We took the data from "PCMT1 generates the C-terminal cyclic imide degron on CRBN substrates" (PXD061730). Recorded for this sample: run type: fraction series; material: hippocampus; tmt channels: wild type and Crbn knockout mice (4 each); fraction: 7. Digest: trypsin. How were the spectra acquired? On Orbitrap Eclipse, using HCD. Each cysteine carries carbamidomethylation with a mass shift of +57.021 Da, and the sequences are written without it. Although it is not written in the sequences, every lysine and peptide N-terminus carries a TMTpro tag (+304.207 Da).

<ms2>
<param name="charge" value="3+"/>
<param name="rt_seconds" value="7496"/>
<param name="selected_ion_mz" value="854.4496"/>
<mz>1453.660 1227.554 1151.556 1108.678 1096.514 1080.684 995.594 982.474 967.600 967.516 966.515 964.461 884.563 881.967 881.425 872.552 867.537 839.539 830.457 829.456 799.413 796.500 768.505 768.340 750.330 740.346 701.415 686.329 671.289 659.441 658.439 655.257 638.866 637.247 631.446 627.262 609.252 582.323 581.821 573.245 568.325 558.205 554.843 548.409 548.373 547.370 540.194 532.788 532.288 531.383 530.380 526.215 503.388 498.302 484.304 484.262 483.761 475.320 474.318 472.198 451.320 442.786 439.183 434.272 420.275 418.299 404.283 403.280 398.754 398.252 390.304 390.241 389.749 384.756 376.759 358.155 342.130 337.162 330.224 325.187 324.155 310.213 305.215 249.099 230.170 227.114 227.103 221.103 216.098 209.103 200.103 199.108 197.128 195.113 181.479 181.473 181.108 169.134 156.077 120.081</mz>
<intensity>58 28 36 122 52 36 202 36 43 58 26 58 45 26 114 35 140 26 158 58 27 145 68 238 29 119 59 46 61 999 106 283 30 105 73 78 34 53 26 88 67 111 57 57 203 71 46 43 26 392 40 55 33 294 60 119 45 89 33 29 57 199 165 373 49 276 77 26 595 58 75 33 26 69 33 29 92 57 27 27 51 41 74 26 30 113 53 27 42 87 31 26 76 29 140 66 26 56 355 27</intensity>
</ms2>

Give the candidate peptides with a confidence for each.
LIQHAQIPPEDSEIITNMAH - 0.99

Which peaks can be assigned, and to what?
156.08	y1
195.11	internal PP
199.11	internal PE-CO
200.10	internal AQ
209.10	y2-H2O
216.10	internal TN
227.10	internal PE
227.11	y2
305.22	cleaved tag
324.16	internal PPE
337.16	internal QHA
342.13	internal PED
358.16	y3
389.75	b4-H2O^2+
390.24	b4-NH3^2+
390.30	a1
398.75	b4^2+
418.30	b1
434.27	b5^2+
439.18	internal PPED
472.20	y4
498.30	b6^2+
503.39	a2
526.22	internal PPEDS
531.38	b2
554.84	b7^2+
558.21	internal PEDSE
573.25	y5
631.45	a3
655.26	internal PPEDSE
659.44	b3
671.29	internal PEDSEI
686.33	y6
768.51	a4
796.50	b4
799.41	y7
839.54	a5
867.54	b5
881.97	b13^2+
967.60	a6
995.59	b6
1080.68	a7
1108.68	b7
1453.66	y13